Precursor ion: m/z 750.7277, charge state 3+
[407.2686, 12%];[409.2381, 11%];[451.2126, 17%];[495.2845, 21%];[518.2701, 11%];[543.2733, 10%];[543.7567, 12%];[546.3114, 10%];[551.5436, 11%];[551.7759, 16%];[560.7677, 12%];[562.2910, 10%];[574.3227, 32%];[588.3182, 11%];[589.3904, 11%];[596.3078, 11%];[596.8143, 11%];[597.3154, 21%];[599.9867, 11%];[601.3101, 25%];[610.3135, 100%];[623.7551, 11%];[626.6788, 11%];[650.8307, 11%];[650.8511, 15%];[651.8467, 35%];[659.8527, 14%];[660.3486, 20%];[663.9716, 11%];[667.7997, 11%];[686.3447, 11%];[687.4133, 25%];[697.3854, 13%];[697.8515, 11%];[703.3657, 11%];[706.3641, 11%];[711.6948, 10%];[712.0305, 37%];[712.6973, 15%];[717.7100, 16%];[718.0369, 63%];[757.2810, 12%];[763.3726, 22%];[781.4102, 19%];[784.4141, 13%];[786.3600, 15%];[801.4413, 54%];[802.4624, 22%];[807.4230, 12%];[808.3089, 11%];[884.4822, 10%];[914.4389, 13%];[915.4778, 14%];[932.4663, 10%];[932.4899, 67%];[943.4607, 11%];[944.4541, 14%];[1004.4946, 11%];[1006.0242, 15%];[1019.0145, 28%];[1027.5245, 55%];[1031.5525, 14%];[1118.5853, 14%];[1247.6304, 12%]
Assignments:
610.3135 b12++
932.4899 y7
1027.5245 y18++
801.4413 y6
574.3227 y4
1019.0145 y18-NH3++
601.3101 b12-H2O++
687.4133 y5
660.3486 b13++ isotope
717.7100 y19+++
650.8511 b13-H2O++
1031.5525 y8
1118.5853 y9
659.8527 b13++
915.4778 y7-NH3
784.4141 y6-NH3
1247.6304 y10
407.2686 b4
Candidates:
1. VPPIKPNAGEESVMNLDK(+43.01)LR (prob. 40%)
Neutral mass: 2249.161 Da

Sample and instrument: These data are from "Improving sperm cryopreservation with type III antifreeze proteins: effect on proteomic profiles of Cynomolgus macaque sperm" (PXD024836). The sample: organism: Macaca fascicularis; material: sperm. Digestion protease: trypsin. Instrument used: timsTOF Pro.